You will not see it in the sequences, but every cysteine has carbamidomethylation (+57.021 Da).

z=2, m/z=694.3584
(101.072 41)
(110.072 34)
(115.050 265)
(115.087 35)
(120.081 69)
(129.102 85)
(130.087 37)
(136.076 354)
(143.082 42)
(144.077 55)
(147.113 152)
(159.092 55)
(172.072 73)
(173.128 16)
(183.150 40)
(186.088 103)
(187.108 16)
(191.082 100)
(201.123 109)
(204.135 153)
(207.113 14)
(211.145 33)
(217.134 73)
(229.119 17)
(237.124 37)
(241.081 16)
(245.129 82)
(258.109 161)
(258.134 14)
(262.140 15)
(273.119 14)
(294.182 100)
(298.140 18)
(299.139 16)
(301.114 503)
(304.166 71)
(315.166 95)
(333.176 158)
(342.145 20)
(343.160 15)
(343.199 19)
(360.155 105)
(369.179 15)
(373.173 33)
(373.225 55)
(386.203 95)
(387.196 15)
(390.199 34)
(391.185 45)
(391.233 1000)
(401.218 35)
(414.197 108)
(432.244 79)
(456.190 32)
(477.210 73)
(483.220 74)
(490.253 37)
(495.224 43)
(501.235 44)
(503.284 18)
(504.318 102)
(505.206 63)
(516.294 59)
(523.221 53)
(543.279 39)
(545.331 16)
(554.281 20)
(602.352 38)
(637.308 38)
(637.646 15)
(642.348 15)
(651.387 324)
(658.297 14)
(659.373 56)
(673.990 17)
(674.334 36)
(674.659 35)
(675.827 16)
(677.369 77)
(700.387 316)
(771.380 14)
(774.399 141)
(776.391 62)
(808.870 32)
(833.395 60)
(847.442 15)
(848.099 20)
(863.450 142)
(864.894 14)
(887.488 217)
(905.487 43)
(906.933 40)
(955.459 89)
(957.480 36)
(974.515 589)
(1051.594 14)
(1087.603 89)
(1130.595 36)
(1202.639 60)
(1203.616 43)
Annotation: [(147.113, "y1 +K"), (204.135, "y2 +G"), (333.176, "y3 +E"), (432.244, "y4 +V"), (545.331, "y5 +L"), (659.373, "y6 +N"), (774.399, "y7 +D"), (887.488, "y8 +L"), (974.515, "y9 +S"), (1087.603, "y10 +I"), (1202.639, "y11 +D"), (115.050, "b1 +[Carbamyl]-A"), (186.088, "b2 +A"), (301.114, "b3 +D"), (414.197, "b4 +I"), (501.235, "b5 +S"), (129.102, "y1-H2O"), (130.087, "y1-NH3"), (187.108, "y2-NH3"), (315.166, "y3-H2O"), (642.348, "y6-NH3"), (957.480, "y9-NH3"), (483.220, "b5-H2O"), (273.119, "a3"), (386.203, "a4"), (343.160, "internal-LDN")]
Top candidate: [Carbamyl]-AADISLDNLVEGK
Certainty: high, 99%
Alternatives: none in contention
Chemical formula: C58H98N16O23 | Error: +2.3 ppm | Intensity explained: 38% | Cleavages seen: 12 of 12 | Protein match: TP53-binding protein 1 (TP53BP1, Q12888) | Protein positions: 1614-1626 | Species: Homo sapiens | Residues the ladder does not order: none

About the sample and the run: The sample was sourced from Homo sapiens. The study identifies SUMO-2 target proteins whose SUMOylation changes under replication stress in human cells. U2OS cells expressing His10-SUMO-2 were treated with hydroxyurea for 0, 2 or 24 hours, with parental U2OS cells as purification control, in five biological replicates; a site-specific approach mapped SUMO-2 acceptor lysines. Digestion protease: trypsin. Spectra were acquired by HCD fragmentation.